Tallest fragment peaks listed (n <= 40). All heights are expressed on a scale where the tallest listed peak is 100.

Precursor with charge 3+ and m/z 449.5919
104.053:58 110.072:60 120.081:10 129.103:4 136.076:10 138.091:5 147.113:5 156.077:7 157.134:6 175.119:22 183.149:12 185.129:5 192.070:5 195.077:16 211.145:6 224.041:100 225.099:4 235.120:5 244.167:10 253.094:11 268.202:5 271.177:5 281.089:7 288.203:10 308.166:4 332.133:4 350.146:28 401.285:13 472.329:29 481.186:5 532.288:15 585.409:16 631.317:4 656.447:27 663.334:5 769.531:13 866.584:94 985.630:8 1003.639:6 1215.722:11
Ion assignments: 175.119 -> y1 +R, 288.203 -> y2 +I, 401.285 -> y3 +L, 472.329 -> y4 +A, 585.409 -> y5 +L, 656.447 -> y6 +A, 769.531 -> y7 +L, 866.584 -> y8 +P, 1003.639 -> y9 +H, 1215.722 -> y11 +PD, 481.186 -> b4, 271.177 -> y2-17, 157.134 -> LA-28 internal, 183.149 -> PL-28 internal, 185.129 -> LA internal, 211.145 -> PL internal, 225.099 -> DH-28 internal, 235.120 -> HP internal, 253.094 -> DH internal, 350.146 -> PDH internal, 631.317 -> PDHPLA internal, 104.053 -> immonium M, 110.072 -> immonium H
Candidate peptides:
1. MPDHPLALALIR (confidence 0.99)
Modifications: none
Chemical formula: C61H103N17O15S
Precursor error: -0.1 ppm
Intensity explained: 67%
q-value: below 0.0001
Protein: Threonylcarbamoyl-AMP synthase (ywlC, P39153)
Species: Bacillus subtilis
Stretches of unproven order: P2-D3

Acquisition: The sample comes from Bacillus subtilis subsp. subtilis str. 168. Sample conditions: strain: 168. The enzyme used for digestion was trypsin. Mass spectrometer used: Q Exactive.